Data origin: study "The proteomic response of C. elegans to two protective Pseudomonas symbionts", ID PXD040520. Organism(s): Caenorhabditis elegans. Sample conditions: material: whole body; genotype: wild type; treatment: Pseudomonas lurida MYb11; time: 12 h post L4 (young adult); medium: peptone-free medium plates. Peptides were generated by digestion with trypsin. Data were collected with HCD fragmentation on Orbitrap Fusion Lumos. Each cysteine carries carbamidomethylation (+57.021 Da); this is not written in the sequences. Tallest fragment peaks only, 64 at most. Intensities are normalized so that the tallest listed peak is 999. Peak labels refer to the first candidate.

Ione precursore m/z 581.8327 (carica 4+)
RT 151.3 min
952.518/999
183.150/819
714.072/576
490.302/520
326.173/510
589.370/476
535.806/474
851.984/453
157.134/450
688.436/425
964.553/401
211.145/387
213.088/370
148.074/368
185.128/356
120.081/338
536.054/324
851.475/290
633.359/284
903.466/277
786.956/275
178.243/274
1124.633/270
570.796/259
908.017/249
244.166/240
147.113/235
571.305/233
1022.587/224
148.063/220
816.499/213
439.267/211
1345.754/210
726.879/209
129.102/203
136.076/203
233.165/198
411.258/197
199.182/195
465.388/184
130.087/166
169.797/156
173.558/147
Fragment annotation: 147.113 -> y1; 490.302 -> y4; 589.370 -> y5; 688.436 -> y6; 816.499 -> y7; 786.956 -> y14^2+; 851.475 -> y15^2+; 908.017 -> y16^2+; 964.553 -> y17^2+; 714.072 -> y19^3+; 535.806 -> y19^4+; 185.128 -> b2; 129.102 -> y1-H2O; 130.087 -> y1-NH3; 157.134 -> a2; 326.173 -> int(PDL); 536.054 -> y19^4+ 13C; 851.984 -> y15^2+ 13C
Possible sequences:
- IAPDLIESELKDIAQVVTNKK, firm, 99%
Elemental formula: C103H178N26O34 | Mass error: +0.8 ppm | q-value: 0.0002 | Residues the ladder does not order: I1-A2, P3-D4, S8-A14, T18-K20